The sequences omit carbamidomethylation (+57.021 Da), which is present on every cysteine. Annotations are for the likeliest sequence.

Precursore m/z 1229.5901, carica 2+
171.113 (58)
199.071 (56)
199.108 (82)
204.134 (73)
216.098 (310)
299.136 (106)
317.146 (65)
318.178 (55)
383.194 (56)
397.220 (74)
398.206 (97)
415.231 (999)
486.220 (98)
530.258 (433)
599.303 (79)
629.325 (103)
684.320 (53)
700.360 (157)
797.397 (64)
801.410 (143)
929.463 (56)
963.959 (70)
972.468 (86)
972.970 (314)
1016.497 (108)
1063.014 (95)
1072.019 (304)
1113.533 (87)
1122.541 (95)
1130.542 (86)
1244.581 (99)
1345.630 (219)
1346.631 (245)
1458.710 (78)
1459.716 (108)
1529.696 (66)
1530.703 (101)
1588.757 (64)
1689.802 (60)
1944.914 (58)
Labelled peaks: y2 = 204.134, y3 = 318.178, y4 = 415.231, y5 = 530.258, y6 = 629.325, y7 = 700.360, y8 = 801.410, y9 = 929.463, y10 = 1016.497, y11 = 1130.542, y12 = 1244.581, y13 = 1345.630, y14 = 1458.710, y19^2+ = 972.468, b2 = 216.098, b3 = 317.146, b11 = 1113.533, b15 = 1529.696, y4-H2O = 397.220, y4-NH3 = 398.206, y19-NH3^2+ = 963.959, y21-NH3^2+ = 1063.014, b2-NH3 = 199.071, b3-H2O = 299.136, internal-AV = 171.113, internal-TP = 199.108, internal-PTPS = 383.194, internal-PSATE = 486.220, internal-PSATEI = 599.303, y13 13C = 1346.631, y14 13C = 1459.716, b15 13C = 1530.703
Peptide call: NTTPTPSATEITNNSQTAVDPNGK
Probability correct: 0.99
PTMs: none
Molecular formula: C100H164N30O42
Calculated monoisotopic mass: 2457.1619 Da
Intensity explained: 82%
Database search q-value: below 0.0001
Neutral mass: 2457.166 Da

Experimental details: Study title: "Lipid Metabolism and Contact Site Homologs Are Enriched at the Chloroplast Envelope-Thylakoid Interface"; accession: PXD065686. The sample was prepared from Lathyrus oleraceus. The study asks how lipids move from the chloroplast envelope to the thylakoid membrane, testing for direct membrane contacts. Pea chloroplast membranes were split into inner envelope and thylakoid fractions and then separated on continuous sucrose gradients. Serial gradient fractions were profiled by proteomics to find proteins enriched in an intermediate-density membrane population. Conditions of this sample: material: chloroplast membrane fraction; extract: sucrose gradient membrane fraction, in-gel tryptic digest. Digestion protease: trypsin. Acquisition was done on Orbitrap Eclipse.